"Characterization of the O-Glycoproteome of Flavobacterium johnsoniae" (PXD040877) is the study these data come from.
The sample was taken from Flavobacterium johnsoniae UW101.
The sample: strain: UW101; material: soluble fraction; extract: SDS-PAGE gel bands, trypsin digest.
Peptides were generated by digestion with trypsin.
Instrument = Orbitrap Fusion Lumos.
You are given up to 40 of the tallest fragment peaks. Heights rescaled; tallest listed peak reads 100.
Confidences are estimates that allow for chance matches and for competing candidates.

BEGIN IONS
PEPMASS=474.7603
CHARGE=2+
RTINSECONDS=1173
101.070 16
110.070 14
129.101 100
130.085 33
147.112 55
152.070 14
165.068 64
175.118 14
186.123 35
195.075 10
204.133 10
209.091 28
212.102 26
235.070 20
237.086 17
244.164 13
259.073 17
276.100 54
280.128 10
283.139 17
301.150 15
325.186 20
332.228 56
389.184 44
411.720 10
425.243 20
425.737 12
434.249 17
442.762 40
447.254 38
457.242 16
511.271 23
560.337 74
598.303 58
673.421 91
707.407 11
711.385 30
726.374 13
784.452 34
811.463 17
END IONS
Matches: {"M(ox)QLLDGKK": "secure"}
Mods: oxidation on M1
Elemental formula: C40H73N11O13S
Cleavages seen: 5 of 7
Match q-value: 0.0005
Taxon: Flavobacterium johnsoniae
Peak assignments: y1-H2O at 129.101 | y6 at 673.421 | y5 at 560.337 | y3 at 332.228 | y1 at 147.112 | b2 at 276.100 | b3 at 389.184 | prec-CH4SO²⁺ at 442.762 | y4 at 447.254 | internal GK at 186.123 | y7-NH3 at 784.452 | y1-NH3 at 130.085 | b2-CH4SO at 212.102 | b3-CH4SO at 325.186 | b2-NH3 at 259.073 | imm Q at 101.070 | internal DGK at 301.150